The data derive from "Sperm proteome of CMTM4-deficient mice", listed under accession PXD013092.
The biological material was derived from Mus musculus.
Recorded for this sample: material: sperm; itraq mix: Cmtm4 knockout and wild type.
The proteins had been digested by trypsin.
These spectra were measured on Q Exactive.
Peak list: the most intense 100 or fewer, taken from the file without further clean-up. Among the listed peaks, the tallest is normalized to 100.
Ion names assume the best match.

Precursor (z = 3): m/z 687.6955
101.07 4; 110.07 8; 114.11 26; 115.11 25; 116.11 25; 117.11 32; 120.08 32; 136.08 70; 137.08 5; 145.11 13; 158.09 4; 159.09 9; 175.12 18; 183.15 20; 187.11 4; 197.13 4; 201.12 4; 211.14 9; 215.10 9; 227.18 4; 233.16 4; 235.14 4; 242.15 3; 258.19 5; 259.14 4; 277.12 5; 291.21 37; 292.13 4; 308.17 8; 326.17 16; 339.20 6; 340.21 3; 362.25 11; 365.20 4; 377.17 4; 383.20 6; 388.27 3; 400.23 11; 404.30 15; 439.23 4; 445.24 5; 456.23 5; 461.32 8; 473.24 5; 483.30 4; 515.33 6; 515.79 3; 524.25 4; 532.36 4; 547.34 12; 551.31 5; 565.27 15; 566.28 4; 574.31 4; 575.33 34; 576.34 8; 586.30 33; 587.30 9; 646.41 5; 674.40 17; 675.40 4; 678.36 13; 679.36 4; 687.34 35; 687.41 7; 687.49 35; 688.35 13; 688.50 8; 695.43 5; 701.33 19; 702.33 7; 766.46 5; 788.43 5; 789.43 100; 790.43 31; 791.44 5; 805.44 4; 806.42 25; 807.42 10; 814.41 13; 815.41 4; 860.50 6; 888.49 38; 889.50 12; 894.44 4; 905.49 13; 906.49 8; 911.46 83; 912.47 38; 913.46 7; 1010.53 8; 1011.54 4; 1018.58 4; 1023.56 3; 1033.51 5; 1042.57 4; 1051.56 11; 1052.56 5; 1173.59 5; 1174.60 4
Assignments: tag reporter at 114.11, tag reporter at 115.11, tag reporter at 116.11, tag reporter at 117.11, imm. F at 120.08, imm. Y at 136.08, imm. Y isotope at 137.08, tag ion at 145.11, y1-17 at 158.09, y1 at 175.12, internal PI-28 at 183.15, internal VD-28 at 187.11, internal VP at 197.13, internal PI at 211.14, internal VD at 215.10, y2-17 at 259.14, b1 at 308.17, internal PLD at 326.17, b2 at 365.20, y3 at 439.23, y7^2 at 456.23, internal PLDF at 473.24, a4 at 547.34, b4 at 575.33, b4 isotope at 576.34, y4 at 586.30, y4 isotope at 587.30, a5 at 646.41, b5 at 674.40, b5 isotope at 675.40, y5 at 701.33, y5 isotope at 702.33, b6 at 789.43, b6 isotope at 790.43, b6 2nd isotope at 791.44, y6 at 814.41, y6 isotope at 815.41, a7 at 860.50, b7 at 888.49, b7 isotope at 889.50, y7-17 at 894.44, y7 at 911.46, y7 isotope at 912.47, y7 2nd isotope at 913.46, y8 at 1010.53, y8 isotope at 1011.54, a8 at 1023.56, b8 at 1051.56, b8 isotope at 1052.56, y9 at 1173.59, y9 isotope at 1174.60
Match: [iTRAQ4plex]-YGPIVDVYVPLDFYTR
Probability: 99%
PTMs: an iTRAQ 4-plex tag on the N-terminus
Chemical formula: C97[13C]3H145N20[15N]O26
Theoretical neutral mass: 2060.0741 Da
Explained intensity: 68%
Bond coverage: 13 of 15
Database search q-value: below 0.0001
Neutral mass: 2060.065 Da
Residues whose order the peaks leave open: P3-I4, Y14-T15